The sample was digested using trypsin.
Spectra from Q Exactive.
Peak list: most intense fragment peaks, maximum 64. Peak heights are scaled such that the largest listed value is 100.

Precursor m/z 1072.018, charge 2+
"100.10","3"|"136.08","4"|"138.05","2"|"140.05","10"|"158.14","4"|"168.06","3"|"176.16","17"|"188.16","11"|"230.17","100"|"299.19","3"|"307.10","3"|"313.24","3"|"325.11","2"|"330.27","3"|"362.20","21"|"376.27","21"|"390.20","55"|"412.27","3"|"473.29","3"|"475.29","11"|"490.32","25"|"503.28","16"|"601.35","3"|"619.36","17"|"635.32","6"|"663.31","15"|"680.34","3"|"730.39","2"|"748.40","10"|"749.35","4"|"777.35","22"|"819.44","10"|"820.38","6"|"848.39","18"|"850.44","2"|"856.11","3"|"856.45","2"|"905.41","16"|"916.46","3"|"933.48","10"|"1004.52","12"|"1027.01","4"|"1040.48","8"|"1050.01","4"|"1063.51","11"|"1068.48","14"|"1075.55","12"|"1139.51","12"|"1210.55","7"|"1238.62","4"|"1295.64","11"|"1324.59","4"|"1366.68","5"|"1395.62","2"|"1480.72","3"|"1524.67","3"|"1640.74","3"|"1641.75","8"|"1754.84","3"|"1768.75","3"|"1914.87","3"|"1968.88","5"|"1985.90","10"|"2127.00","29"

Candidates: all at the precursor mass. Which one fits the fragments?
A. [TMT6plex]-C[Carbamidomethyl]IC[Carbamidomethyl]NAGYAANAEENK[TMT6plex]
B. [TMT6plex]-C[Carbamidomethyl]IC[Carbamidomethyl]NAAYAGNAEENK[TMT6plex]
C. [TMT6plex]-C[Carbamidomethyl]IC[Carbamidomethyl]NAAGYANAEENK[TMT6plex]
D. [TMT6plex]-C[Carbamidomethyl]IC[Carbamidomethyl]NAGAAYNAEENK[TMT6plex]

A; [TMT6plex]-C[Carbamidomethyl]IC[Carbamidomethyl]NAGYAANAEENK[TMT6plex]. The b and y ions that match come to 25 for A, 19 for B, 21 for C and 21 for D.

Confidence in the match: confident, 99%
What each peak is: 136.08: Imm-Y, 230.17: tag ion, 362.20: a1, 376.27: y1, 390.20: b1, 473.29: y2-NH3, 475.29: a2, 490.32: y2, 503.28: b2, 601.35: y3-H2O, 619.36: y3, 635.32: a3, 663.31: b3, 730.39: y4-H2O, 748.40: y4, 777.35: b4, 819.44: y5, 848.39: b5, 905.41: b6, 916.46: y6-NH3, 933.48: y6, 1004.52: y7, 1040.48: a7, 1063.51: precursor-NH3^2, 1068.48: b7, 1075.55: y8, 1139.51: b8, 1210.55: b9, 1238.62: y9, 1295.64: y10, 1324.59: b10, 1366.68: y11, 1395.62: b11, 1480.72: y12, 1524.67: b12, 1640.74: y13